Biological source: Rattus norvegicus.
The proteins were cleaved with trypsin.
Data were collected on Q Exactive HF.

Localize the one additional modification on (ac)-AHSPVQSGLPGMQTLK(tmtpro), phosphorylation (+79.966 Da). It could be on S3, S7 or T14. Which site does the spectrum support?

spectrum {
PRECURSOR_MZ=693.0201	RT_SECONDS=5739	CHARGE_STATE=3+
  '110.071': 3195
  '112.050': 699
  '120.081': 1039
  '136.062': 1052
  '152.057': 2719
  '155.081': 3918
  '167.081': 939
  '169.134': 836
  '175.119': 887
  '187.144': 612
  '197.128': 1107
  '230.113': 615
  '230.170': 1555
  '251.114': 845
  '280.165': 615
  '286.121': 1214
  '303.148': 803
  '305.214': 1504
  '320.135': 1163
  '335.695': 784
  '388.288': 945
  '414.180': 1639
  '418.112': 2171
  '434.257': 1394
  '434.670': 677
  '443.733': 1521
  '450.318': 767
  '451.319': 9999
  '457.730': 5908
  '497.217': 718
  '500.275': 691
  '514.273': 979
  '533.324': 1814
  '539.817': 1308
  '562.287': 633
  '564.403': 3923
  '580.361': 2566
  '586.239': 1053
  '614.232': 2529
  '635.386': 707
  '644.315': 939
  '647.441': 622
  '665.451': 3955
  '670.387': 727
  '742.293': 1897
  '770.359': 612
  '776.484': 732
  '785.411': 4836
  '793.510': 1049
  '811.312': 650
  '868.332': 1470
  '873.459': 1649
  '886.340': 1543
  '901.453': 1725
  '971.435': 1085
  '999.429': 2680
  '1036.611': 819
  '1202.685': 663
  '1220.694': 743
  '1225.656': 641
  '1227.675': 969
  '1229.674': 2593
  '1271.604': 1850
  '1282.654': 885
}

Fits S3, not S7: b3 at 418.112, b5 at 614.232 and b6 at 742.293. The assignment to S3 agrees with b5 at 614.232, y3 at 665.451 and b9 at 999.429, while the assignment to T14 does not. The modification is located at S3, i.e. (ac)-AHS(ph)PVQSGLPGMQTLK(tmtpro).

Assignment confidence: 99%
What each peak is: y1 451.319; y2 564.403; y3 665.451; y4 793.510; y7^2 539.817; b2 251.114; b3 418.112; b5 614.232; b6 742.293; b8 886.340; b9 999.429; y3-18 647.441; y4-17 776.484; b3-98 320.135; b6-98 644.315; b7-18 811.312; b8-18 868.332; b8-18^2 434.670; b9-98 901.453; a5 586.239; a9 971.435; int. PG 155.081; int. PV-28 169.134; int. PV 197.128; int. QT 230.113; int. PGM 286.121; int. PGMQ 414.180; imm(H) 110.071; tag ion 305.214